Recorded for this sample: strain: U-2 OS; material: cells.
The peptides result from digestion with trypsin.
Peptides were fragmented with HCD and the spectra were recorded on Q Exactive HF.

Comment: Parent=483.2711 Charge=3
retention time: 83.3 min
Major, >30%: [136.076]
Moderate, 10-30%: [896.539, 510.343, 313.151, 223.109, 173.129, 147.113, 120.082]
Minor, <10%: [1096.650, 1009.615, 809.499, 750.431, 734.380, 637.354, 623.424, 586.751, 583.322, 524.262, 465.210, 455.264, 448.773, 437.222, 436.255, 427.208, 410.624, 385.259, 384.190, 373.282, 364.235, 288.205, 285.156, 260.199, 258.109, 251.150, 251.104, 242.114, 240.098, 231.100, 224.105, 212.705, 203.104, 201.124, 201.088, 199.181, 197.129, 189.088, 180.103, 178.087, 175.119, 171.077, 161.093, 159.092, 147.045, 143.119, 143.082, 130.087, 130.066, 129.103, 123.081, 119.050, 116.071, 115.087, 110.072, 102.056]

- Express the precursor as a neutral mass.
  Computed: 1446.791 Da. Method: (m/z − 1.00728) × 3.

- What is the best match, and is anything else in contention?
  YSTSLSWIHLLK
Match confidence: 0.99
Next best: none close

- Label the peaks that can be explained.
  110.072 -> H immonium, 129.103 -> y1-H2O, 130.087 -> y1-NH3, 136.076 -> Y immonium, 147.113 -> y1, 159.092 -> W immonium, 161.093 -> int(ST-CO), 171.077 -> int(ST-H2O), 173.129 -> int(SL-CO), 189.088 -> int(ST), 201.124 -> int(SL), 223.109 -> a2, 251.104 -> b2, 251.150 -> int(IH), 260.199 -> y2, 364.235 -> int(IHL), 373.282 -> y3, 448.773 -> y7^2, 510.343 -> y4, 524.262 -> int(SWIH), 623.424 -> y5, 809.499 -> y6, 896.539 -> y7, 1009.615 -> y8, 1096.650 -> y9

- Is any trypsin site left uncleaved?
  The peptide contains none.

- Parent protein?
  TBC1 domain family member 23 (TBC1D23, Q9NUY8), residues 122 to 133.

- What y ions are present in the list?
  y1, y2, y3, y4, y5, y6, y7, y8 and y9.